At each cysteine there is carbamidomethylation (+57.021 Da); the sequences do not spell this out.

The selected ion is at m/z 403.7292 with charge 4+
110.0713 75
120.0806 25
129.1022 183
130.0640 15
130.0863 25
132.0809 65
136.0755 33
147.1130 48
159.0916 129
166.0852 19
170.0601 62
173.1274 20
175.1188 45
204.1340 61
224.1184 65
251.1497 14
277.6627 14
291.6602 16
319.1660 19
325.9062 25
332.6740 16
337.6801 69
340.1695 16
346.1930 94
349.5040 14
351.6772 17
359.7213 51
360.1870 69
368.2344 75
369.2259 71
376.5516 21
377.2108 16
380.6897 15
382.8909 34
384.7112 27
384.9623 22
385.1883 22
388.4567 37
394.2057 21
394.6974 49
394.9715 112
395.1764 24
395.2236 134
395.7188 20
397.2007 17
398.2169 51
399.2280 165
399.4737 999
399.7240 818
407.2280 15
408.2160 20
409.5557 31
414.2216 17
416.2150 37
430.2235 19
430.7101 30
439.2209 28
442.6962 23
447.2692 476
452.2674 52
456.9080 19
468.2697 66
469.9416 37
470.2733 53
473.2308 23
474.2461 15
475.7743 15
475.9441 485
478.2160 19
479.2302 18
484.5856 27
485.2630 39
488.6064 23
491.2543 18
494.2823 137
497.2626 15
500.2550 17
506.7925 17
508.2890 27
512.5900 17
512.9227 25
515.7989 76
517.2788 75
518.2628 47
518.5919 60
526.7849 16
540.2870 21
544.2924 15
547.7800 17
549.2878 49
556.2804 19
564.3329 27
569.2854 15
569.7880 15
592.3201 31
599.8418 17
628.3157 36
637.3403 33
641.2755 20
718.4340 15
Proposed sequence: WARAPHSAPLRPPR
Match confidence: 99%
Modified residues: none; Calculated mass: 1610.8906 Da; Precursor mass error: -1.8 ppm; Neutral mass: 1610.888 Da; Residues whose order the peaks leave open: S7-A8, P9-L10
Fragment matches: 110.0713: imm H, 159.0916: imm W, 175.1188: y1, 291.6602: b5(2+), 351.6772: b6-NH3(2+), 359.7213: y6-NH3(2+), 360.1870: b6(2+), 368.2344: y6(2+), 369.2259: y3, 376.5516: y10(3+), 394.6974: b7-H2O(2+), 397.2007: b3-NH3, 399.2280: parent-H2O(4+), 399.4737: parent-NH3(4+), 399.7240: parent-NH3(4+) M+1, 414.2216: b3, 430.2235: b8-H2O(2+), 430.7101: b8-NH3(2+), 439.2209: b8(2+), 447.2692: y8(2+), 452.2674: y12(3+), 475.9441: y13(3+), 485.2630: b4, 506.7925: y9-H2O(2+), 515.7989: y9(2+), 544.2924: b10(2+), 599.8418: y11(2+), 718.4340: y6-NH3

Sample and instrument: Which fragmentation method? HCD. No biological sample was used; the peptides were synthesised.